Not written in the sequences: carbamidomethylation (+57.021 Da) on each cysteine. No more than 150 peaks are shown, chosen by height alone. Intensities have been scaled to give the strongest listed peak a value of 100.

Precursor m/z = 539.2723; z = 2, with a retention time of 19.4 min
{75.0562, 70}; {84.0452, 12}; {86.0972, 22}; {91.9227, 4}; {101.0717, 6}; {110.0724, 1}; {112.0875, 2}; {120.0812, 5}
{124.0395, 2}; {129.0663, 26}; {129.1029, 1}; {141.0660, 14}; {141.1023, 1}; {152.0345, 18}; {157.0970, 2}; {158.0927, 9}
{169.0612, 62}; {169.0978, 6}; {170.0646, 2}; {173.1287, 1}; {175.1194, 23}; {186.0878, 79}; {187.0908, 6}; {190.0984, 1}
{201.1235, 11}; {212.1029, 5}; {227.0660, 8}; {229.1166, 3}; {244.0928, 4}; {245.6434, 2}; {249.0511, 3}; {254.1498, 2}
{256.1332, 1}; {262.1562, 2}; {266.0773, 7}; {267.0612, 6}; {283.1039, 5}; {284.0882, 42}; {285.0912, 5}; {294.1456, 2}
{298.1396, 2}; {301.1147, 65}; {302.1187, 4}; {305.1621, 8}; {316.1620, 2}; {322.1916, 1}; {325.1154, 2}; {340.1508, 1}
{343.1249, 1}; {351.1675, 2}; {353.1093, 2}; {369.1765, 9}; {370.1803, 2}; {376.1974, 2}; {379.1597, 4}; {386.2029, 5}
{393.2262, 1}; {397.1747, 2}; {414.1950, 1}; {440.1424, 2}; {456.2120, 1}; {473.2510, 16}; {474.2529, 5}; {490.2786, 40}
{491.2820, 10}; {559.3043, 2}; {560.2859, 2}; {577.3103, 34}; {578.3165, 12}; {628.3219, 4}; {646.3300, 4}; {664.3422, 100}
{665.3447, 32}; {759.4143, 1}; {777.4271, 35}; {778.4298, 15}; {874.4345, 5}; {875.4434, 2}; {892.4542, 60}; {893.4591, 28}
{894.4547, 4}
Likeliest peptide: GQDLSSPAFR, probability 0.99
Elemental formula: C46H72N14O16; Species: Mus musculus; Neutral mass: 1076.530 Da; Order not shown by the fragments: G1-Q2
Peak labels: y6 664.34, b2 186.09, b3 301.11, b2-NH3 169.06, y8 892.45, b3-NH3 284.09, y4 490.28, y7 777.43, y5 577.31, y6 13C 665.34, y8 13C 893.46, y1 175.12, imm. L/I 86.10, y4-NH3 473.25, y7 13C 778.43, imm. Q-NH3 84.05, y5 13C 578.32, int. LS 201.12, y4 13C 491.28, a2 158.09, y2-NH3 305.16, imm. Q 101.07, b2 13C 187.09, int. PA 169.10, imm. F 120.08, b3-NH3 13C 285.09, b3-H2O 283.10, a4 386.20, y4-NH3 13C 474.25, y6-H2O 646.33, b3 13C 302.12, y8 13C2 894.45, int. QD 244.09, int. DL 229.12, b4-NH3 397.17, b2-NH3 13C 170.06, y5-NH3 560.29, y5-H2O 559.30, imm. R-NH3 112.09, y3-NH3 376.20, y3 393.23, y7-H2O 759.41, y2 322.19, b4 414.20, int. PA-CO 141.10, int. LS-CO 173.13

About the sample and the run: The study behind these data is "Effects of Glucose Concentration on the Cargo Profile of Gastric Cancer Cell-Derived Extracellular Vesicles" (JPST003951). This one is from Mus musculus. The study asks how glucose availability shapes the cargo of extracellular vesicles released by gastric cancer cells. GAN-KP mouse gastric cancer cells were cultured in normal glucose, high glucose or long-term high glucose (a model of chronic diabetes), and EVs from the conditioned media were profiled by proteomics and transcriptomics. Recorded for this sample: strain: GAN-KP gastric cancer cells; material: extracellular vesicles from conditioned medium. Enzyme used for proteolysis: trypsin. Which instrument? Q Exactive.